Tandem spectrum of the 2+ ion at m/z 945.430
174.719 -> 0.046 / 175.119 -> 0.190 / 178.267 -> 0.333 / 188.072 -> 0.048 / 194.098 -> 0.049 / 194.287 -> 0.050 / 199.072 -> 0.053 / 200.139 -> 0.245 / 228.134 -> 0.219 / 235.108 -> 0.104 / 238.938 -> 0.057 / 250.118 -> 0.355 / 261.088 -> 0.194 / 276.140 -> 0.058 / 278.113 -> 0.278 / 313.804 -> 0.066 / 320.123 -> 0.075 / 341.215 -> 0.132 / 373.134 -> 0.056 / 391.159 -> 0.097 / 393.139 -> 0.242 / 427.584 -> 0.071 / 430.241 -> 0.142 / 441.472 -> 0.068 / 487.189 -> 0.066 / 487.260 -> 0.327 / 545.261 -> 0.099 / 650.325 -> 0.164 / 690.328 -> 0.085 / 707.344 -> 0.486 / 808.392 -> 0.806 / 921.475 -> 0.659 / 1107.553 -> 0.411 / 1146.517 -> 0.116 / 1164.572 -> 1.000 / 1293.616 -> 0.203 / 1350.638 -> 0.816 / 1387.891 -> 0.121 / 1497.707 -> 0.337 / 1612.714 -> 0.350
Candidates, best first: {"NYDFGEGWLTGYGPASR": "99%"}
Molecular formula: C86H116N22O27; Bonds covered: 13 of 16; Order not fixed by the main ion series: N1-Y2, P14-S16
Assignments: y11 (1164.572); y13 (1350.638); y8 (808.392); y9 (921.475); y7 (707.344); y10 (1107.553); a2 (250.118); y14 (1497.707); y5 (487.260); b2 (278.113); b3 (393.139); y12 (1293.616); b2-17 (261.088); y1 (175.119); y6 (650.325); y4 (430.241); internal-FGEG (391.159); internal-DFG (320.123)

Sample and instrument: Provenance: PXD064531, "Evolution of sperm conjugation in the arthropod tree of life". Experimental condition: organism: Cuerna striata; material: spermatostyles (pooled from several males); extract: SDS-PAGE gel slice, in-gel tryptic digest; fraction: gel slice 3. Digestion of the proteins employed trypsin. For these measurements the instrument was Orbitrap Fusion Lumos.